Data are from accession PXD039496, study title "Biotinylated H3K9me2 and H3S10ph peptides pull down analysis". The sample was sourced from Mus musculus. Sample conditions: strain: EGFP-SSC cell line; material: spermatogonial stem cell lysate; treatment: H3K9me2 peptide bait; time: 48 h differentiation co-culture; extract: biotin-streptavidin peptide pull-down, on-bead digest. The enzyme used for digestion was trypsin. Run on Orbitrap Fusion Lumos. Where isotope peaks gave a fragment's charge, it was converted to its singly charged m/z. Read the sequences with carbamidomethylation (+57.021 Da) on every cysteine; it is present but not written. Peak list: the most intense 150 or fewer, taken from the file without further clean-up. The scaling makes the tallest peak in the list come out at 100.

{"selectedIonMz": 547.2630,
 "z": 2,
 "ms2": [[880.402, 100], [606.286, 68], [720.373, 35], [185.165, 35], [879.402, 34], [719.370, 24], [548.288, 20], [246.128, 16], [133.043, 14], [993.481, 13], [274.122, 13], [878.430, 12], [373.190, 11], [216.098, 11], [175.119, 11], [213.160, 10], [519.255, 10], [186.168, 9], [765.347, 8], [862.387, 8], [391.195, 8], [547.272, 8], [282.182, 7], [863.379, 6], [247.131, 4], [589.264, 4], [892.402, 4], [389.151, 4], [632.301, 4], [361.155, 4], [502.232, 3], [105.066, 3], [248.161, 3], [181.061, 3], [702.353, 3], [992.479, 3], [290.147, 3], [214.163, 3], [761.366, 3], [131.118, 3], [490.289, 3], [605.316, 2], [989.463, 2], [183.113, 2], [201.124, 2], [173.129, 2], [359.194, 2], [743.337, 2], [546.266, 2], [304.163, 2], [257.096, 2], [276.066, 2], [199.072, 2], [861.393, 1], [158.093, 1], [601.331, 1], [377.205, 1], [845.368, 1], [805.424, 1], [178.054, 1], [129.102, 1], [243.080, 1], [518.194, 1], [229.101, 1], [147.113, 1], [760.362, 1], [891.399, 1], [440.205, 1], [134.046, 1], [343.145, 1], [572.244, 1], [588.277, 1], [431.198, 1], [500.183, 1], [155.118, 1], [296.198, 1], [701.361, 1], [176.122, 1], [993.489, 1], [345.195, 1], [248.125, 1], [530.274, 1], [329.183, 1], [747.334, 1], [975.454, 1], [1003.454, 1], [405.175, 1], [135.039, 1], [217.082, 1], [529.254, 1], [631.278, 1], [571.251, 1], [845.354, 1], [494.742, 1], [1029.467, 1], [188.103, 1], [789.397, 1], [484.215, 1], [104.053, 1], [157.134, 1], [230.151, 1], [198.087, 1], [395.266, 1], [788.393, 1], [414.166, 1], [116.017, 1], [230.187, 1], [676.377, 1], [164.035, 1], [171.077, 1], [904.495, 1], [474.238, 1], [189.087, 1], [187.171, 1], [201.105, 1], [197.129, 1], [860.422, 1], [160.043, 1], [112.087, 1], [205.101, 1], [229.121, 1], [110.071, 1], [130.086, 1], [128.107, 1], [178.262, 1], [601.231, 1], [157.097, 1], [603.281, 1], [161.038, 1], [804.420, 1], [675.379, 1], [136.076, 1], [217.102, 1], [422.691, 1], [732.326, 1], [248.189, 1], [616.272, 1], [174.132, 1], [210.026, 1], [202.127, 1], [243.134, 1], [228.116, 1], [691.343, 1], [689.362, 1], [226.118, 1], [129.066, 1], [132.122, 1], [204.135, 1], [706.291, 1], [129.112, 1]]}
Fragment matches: 147.113 y1 +K | 248.161 y2 +T | 377.205 y3 +E | 490.289 y4 +L | 605.316 y5 +D | 765.347 y6 +C | 878.430 y7 +L | 216.098 b2 +SQ | 329.183 b3 +L | 129.102 y1-H2O | 130.086 y1-NH3 | 230.151 y2-H2O | 359.194 y3-H2O | 747.334 y6-H2O | 860.422 y7-H2O | 989.463 y8-NH3 | 494.742 y8-H2O²⁺ | 198.087 b2-H2O | 199.072 b2-NH3 | 188.103 a2 | 133.043 imm(C(cam)) | 134.046 imm(C(cam)) 13C | 217.102 b2 13C
Matches:
* SQLCDLETK | 90%
Modifications: only the fixed ones | Chemical formula: C44H76N12O18S | Error: -0.6 ppm | Bonds covered: 7 of 8 | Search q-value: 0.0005 | From protein: DNA (cytosine-5)-methyltransferase 1 (Dnmt1, P13864) | Protein positions: 59-67 | Species: Mus musculus | Order taken from the database: S1-Q2